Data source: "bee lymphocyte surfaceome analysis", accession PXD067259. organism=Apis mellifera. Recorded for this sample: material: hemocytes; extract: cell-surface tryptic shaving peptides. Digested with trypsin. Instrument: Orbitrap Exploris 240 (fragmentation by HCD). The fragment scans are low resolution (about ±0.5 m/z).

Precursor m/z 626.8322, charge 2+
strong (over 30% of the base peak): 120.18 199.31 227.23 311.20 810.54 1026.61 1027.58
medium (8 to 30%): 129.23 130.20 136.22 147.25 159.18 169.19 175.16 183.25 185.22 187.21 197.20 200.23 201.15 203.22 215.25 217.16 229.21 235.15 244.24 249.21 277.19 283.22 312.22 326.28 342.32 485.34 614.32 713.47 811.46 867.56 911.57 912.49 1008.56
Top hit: LLDTPVEYFR
Confidence: high
Modified residues: none; Molecular formula: C59H89N13O17; Monoisotopic mass: 1251.6499 Da; Error: -0.1 ppm; Share of listed intensity explained: 61%; Bonds covered: 7 of 9; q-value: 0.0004; Protein: NADH dehydrogenase [ubiquinone] 1 beta subcomplex subunit 10 (552424, A0A7M7TG19); Position in protein: 18-27; Taxon: Apis mellifera; Specificity: one end was not made by the enzyme; Stretches of unproven order: Y8-F9
Identified fragments:
- y1+, 175.16
- y3+, 485.34
- y4+, 614.32
- y5+, 713.47
- y6+, 810.54
- y7+, 911.57
- y8+, 1026.61
- b2+, 227.23
- b3+, 342.32
- y8-H2O+, 1008.56
- a2+, 199.31
- imm(F), 120.18
- imm(Y), 136.22
- y6+ isotope, 811.46
- y7+ isotope, 912.49
- y8+ isotope, 1027.58